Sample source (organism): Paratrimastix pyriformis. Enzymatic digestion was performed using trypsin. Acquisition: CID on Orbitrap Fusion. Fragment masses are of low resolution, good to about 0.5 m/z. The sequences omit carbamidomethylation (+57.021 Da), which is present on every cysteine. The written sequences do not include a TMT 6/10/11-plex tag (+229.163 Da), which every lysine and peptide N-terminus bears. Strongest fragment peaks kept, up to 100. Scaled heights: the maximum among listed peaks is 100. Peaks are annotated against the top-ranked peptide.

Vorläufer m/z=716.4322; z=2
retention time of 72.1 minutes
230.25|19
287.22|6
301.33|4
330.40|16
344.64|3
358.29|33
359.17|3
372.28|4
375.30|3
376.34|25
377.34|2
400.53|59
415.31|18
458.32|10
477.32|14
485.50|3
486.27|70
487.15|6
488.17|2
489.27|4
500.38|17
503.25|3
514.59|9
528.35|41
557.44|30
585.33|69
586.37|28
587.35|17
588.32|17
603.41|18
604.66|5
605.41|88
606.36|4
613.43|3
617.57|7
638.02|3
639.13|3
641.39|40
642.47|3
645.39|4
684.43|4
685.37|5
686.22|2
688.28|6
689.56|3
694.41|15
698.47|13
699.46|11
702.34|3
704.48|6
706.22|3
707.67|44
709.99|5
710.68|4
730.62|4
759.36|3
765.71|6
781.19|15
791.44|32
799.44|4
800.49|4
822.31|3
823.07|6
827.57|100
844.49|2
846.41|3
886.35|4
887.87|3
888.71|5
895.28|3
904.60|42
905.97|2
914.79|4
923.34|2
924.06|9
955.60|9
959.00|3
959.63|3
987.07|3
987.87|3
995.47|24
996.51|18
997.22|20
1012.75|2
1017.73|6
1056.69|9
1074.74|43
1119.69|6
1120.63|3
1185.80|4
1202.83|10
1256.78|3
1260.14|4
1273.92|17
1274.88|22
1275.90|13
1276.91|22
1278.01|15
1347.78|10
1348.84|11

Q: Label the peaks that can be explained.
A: 376.34 y1, 477.32 y2, 605.41 y3, 791.44 y5, 904.60 y6, 1017.73 y7, 1074.74 y8, 358.29 b1, 415.31 b2, 528.35 b3, 641.39 b4, 827.57 b6, 955.60 b7, 1056.69 b8, 588.32 y3-NH3, 694.41 b5-H2O, 330.40 a1, 500.38 a3, 707.67 prec-H2O^2, 359.17 b1 iso1, 377.34 y1 iso1, 606.36 y3 iso1, 642.47 b4 iso1

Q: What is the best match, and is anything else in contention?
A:
1) QGILADQTK, probability 0.99

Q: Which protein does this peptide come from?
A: Ubiquitin carboxyl-terminal hydrolase 47 (PAPYR_2406, A0ABQ8UQC4), residues 162 to 170.

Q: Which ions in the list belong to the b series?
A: b1, b2, b3, b4, b6, b7 and b8.

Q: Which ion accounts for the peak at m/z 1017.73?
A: Assignment for m/z 1017.73: y7, i.e. the last 7 residues (ILADQTK), charge 1+.

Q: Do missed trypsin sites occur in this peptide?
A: No missed cleavages.